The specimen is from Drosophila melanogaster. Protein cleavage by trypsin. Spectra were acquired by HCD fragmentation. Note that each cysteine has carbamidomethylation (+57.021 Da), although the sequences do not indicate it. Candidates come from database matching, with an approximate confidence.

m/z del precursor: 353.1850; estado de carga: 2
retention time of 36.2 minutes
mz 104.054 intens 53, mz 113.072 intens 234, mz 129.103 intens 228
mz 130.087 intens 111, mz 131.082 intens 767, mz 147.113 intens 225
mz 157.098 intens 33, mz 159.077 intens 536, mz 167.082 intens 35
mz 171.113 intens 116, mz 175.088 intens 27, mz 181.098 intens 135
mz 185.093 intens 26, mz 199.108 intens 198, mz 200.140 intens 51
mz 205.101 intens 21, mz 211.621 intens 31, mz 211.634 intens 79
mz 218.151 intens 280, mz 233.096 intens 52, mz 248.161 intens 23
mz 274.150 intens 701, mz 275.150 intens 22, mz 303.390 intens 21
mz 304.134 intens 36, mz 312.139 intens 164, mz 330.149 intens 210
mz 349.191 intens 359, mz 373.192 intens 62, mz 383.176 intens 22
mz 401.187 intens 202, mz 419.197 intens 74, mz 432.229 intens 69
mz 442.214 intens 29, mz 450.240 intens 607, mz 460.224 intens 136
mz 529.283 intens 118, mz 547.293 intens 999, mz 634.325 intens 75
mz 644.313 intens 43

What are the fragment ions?
147.113 y1 +K
218.151 y2 +A
349.191 y3 +M
450.240 y4 +T
547.293 y5 +P
274.150 y5++
634.325 y6 +S
159.077 b2 +AS
129.103 y1-H2O
130.087 y1-NH3
200.140 y2-H2O
432.229 y4-H2O
529.283 y5-H2O
131.082 a2
157.098 internal SP-CO
167.082 internal SP-H2O
171.113 internal PT-CO
181.098 internal PT-H2O
185.093 internal SP
199.108 internal PT
205.101 internal TM-CO
233.096 internal TM
304.134 internal TMA
312.139 internal PTM-H2O
330.149 internal PTM
401.187 internal PTMA
104.054 M immonium

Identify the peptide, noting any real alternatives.
ASPTMAK (0.99)

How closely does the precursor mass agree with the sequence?
Computed m/z 353.1836, giving +3.9 ppm error.